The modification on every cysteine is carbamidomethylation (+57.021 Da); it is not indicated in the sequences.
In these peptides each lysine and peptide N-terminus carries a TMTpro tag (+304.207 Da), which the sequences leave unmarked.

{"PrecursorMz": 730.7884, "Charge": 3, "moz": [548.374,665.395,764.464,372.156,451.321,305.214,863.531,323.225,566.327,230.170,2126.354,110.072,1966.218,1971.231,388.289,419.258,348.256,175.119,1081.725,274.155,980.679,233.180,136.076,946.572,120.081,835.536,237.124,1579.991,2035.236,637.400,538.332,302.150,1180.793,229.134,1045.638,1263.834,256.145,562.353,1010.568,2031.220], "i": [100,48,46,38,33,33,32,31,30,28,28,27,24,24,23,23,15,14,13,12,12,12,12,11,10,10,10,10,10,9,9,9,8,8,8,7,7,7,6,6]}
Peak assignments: immonium F 120.08; intact tag 305.21; b1+ 419.26; y1+ 451.32; a2+ 538.33; y2+ 548.37; b2+ 566.33; a3+ 637.40; b3+ 665.40; b4+ 764.46; a5+ 835.54; b5+ 863.53; b6-CH4SO+ 946.57; y3+ 980.68; b6+ 1010.57; b7-CH4SO+ 1045.64; y4+ 1081.73; y5+ 1180.79; y6-CH4SO+ 1263.83
Interpretation: NFVVVM(ox)VTKPK
How sure: 99%
Modifications: oxidation on M6
Calculated monoisotopic mass: 2189.3428 Da
Protein's organism: Homo sapiens
Observed mass: 2189.343 Da

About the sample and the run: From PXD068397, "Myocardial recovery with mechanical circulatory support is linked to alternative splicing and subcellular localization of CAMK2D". The sample was sourced from Homo sapiens. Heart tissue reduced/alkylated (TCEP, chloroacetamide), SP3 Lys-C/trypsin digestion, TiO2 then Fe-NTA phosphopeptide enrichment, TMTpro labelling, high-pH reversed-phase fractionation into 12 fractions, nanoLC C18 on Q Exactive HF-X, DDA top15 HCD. The protein sample was treated with trypsin for digestion. The measurements were made on Q Exactive HF-X. The peak lists were processed by MaxQuant, which moves fragments of known charge to their 1+ m/z.